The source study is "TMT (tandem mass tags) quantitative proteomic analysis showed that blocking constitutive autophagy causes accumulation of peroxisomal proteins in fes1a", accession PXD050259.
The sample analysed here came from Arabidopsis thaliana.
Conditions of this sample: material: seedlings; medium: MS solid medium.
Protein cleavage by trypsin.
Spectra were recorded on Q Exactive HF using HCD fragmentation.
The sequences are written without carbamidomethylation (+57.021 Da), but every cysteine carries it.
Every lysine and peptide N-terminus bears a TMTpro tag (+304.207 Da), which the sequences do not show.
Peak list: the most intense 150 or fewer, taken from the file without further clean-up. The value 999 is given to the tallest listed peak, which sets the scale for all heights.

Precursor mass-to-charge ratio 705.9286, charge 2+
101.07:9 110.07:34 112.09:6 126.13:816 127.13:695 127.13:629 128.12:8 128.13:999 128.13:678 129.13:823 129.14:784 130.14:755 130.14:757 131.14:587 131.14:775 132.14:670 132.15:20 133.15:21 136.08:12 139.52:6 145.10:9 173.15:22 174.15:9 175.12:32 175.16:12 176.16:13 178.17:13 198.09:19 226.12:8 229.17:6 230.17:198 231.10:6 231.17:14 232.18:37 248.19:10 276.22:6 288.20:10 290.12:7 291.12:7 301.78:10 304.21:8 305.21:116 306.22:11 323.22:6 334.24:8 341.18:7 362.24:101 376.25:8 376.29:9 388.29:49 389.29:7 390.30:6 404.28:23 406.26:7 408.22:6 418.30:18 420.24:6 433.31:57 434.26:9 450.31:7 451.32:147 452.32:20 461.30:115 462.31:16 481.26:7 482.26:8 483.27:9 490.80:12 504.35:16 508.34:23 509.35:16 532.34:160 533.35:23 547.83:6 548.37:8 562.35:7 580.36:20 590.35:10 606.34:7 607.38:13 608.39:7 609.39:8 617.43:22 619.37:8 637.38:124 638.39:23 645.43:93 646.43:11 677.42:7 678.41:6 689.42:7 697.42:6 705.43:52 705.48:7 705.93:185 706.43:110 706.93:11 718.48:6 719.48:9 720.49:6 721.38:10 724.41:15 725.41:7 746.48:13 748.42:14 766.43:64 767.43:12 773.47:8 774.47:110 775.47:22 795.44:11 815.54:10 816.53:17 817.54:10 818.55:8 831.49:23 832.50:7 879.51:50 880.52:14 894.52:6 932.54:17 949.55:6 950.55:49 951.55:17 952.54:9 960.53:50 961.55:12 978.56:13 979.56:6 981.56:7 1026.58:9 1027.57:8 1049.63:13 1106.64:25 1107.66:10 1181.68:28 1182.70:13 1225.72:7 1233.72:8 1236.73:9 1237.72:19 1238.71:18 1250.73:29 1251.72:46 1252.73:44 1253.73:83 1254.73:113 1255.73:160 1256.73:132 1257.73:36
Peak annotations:
* 126.13 = reporter ion
* 127.13 = reporter ion
* 127.13 = reporter ion
* 128.13 = reporter ion
* 128.13 = reporter ion
* 129.13 = reporter ion
* 129.14 = reporter ion
* 130.14 = reporter ion
* 130.14 = reporter ion
* 131.14 = reporter ion
* 131.14 = reporter ion
* 132.14 = reporter ion
* 132.15 = reporter ion
* 133.15 = reporter ion
* 305.21 = tag ion
* 306.22 = tag ion M+1
* 334.24 = a1
* 362.24 = b1
* 433.31 = a2
* 451.32 = y1
* 452.32 = y1 M+1
* 461.30 = b2
* 462.31 = b2 M+1
* 504.35 = a3
* 532.34 = b3
* 533.35 = b3 M+1
* 562.35 = y2-H2O
* 580.36 = y2
* 617.43 = a4
* 619.37 = y3-H2O
* 637.38 = y3
* 638.39 = y3 M+1
* 645.43 = b4
* 646.43 = b4 M+1
* 697.42 = parent-NH3++
* 705.93 = parent++
* 706.43 = parent++ M+1
* 706.93 = parent++ M+2
* 746.48 = a5
* 748.42 = y4-H2O
* 766.43 = y4
* 767.43 = y4 M+1
* 774.47 = b5
* 775.47 = b5 M+1
* 831.49 = b6
* 879.51 = y5
* 880.52 = y5 M+1
* 932.54 = y6-H2O
* 950.55 = y6
* 951.55 = y6 M+1
* 960.53 = b7
Potential peptides:
  GVALEGEK, almost certain, 99%
Mods: only the fixed ones | Precursor error: +3.6 ppm | Intensity explained: 85% | Bond coverage: 7 of 7 | Observed mass: 1409.843 Da